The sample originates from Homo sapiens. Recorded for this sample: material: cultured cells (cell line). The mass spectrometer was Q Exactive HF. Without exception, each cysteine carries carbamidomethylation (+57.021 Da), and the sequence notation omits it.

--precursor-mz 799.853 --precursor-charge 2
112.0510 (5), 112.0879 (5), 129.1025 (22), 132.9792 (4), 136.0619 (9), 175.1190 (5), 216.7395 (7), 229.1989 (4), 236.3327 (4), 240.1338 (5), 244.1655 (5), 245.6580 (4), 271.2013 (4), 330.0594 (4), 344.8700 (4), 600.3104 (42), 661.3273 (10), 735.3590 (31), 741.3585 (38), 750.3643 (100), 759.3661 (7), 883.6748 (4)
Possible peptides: no peptide assigned
Neutral mass: 1597.691 Da